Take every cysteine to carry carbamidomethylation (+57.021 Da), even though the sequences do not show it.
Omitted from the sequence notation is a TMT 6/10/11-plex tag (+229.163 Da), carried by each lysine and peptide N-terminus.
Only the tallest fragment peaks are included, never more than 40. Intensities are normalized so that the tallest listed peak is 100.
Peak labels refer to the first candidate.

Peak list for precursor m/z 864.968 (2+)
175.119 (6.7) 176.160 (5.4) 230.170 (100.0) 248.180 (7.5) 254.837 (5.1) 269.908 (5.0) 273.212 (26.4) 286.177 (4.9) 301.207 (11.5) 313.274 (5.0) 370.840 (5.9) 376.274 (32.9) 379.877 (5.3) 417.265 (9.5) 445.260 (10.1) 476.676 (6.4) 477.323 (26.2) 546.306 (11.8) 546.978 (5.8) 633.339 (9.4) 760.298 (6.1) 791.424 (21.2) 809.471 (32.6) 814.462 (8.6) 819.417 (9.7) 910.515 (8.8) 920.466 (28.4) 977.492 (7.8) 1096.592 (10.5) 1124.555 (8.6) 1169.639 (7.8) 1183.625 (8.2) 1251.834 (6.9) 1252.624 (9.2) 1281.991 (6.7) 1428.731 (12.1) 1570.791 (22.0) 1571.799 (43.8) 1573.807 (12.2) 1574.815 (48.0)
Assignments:
mz,ion
376.274,y1 +K
477.323,y2 +T
809.471,y5 +GFQ
910.515,y6 +T
1096.592,y7 +W
1183.625,y8 +S
1428.731,y11 +GST
301.207,b1 +A
445.260,b3 +GS
546.306,b4 +T
633.339,b5 +S
819.417,b6 +W
920.466,b7 +T
977.492,b8 +G
1124.555,b9 +F
1252.624,b10 +Q
273.212,a1
417.265,a3
791.424,a6
230.170,intact tag
Peptide call: AGSTSWTGFQTK (0.99)
PTMs: only the fixed ones
Intensity explained: 64%
Bond coverage: 10 of 11
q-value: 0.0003
From protein: RNA-binding protein 28 (RBM28, Q9NW13)
Taxon: Homo sapiens
Measured neutral mass: 1727.921 Da
Order not fixed by the main ion series: G2-S3

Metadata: organism=Homo sapiens. Sample details: material: lung tissue; clinical group: never-smoker lung adenocarcinoma without EGFR or ALK alteration; extract: tryptic peptides, high-pH reversed-phase fraction, global proteome; fraction: 14. Protein digestion was performed with trypsin. The fragmentation method was HCD, and the measurements were made on Q Exactive.